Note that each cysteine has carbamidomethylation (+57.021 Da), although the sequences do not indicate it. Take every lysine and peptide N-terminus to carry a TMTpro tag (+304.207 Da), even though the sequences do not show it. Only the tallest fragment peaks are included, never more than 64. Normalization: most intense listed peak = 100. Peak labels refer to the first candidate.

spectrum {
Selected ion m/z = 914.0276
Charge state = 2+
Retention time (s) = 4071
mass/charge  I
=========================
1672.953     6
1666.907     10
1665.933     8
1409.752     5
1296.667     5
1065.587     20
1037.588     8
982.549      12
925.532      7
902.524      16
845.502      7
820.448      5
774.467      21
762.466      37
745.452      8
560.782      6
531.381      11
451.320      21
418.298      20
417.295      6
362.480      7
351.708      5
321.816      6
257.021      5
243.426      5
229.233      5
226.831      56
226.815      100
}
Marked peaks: 451.32 -> y1 +K, 762.47 -> y4 +PVD, 925.53 -> y5 +Y, 982.55 -> y6 +G, 1296.67 -> y9 +QDA, 1409.75 -> y10 +I, 418.30 -> b1 +L, 531.38 -> b2 +I, 774.47 -> b4 +QD, 845.50 -> b5 +A, 902.52 -> b6 +G, 1065.59 -> b7 +Y, 1037.59 -> a7
Putative peptide: LIQDAGYPVDK
Conf.: very high, 99%
Mods: only the fixed ones
Chemical formula: C71[13C]14H137N15[15N]4O24
Theoretical neutral mass: 1826.0435 Da
Error: -1.6 ppm
Explained intensity: 44%
Bond coverage: 7 of 10
Neutral mass: 1826.041 Da
Residues the ladder does not order: Q3-D4, P8-D10

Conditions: Digestion was done with trypsin. Instrument: Orbitrap Fusion Lumos.